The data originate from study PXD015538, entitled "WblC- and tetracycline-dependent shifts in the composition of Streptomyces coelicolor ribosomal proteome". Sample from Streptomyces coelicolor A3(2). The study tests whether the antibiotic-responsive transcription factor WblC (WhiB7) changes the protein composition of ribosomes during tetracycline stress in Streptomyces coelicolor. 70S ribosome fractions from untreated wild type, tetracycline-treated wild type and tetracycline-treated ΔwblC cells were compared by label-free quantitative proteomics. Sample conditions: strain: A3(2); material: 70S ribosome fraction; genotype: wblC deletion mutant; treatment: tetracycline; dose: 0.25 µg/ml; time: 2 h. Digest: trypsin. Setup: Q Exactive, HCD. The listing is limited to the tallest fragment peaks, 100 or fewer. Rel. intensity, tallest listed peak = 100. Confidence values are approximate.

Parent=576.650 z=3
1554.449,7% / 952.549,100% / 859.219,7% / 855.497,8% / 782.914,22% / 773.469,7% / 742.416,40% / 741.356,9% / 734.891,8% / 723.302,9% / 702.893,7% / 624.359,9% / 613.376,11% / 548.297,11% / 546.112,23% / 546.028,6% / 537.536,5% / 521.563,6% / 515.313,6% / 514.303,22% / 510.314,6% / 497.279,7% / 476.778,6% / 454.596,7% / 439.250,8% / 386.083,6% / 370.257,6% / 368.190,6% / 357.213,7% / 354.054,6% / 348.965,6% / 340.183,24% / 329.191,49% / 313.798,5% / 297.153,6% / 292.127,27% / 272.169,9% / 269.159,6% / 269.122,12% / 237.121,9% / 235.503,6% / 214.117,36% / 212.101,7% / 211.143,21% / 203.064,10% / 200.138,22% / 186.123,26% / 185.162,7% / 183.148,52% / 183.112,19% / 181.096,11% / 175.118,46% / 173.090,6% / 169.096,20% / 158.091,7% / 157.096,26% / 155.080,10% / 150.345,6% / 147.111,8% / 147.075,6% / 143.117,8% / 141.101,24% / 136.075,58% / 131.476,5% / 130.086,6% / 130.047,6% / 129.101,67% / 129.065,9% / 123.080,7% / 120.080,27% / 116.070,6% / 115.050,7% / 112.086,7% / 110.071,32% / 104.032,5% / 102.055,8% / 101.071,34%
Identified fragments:
- 101.071: Imm-Q
- 102.055: Imm-E
- 112.086: Imm-R-NH3
- 115.050: internal-GG
- 129.065: internal-GA
- 129.101: a2
- 136.075: Imm-Y
- 155.080: internal-PG
- 157.096: b2
- 158.091: y1-NH3
- 173.090: internal-AT
- 175.118: y1
- 183.148: internal-PI-CO
- 186.123: a3
- 211.143: internal-PI
- 214.117: b3
- 292.127: internal-YQ
- 329.191: y3
- 340.183: internal-PIE
- 368.190: b5-H2O
- 439.250: internal-VPIE
- 476.778: y8^2
- 497.279: y4-NH3
- 514.303: y4
- 613.376: y5
- 742.416: y6
- 855.497: y7
- 952.549: y8
Suggested sequence: VGGATYQVPIEVK(+57.02)PGR (0.90)
PTMs: carbamidomethylation on K13 | Monoisotopic mass: 1726.9366 Da | Intensity explained: 60% | Cleavages seen: 9 of 15 | From protein: Small ribosomal subunit protein uS7 (rspG, Q9L0K4) | Organism: Streptomyces coelicolor | Precursor neutral mass: 1726.928 Da | Order not shown by the fragments: V1-G2, A4-V8, P14-G15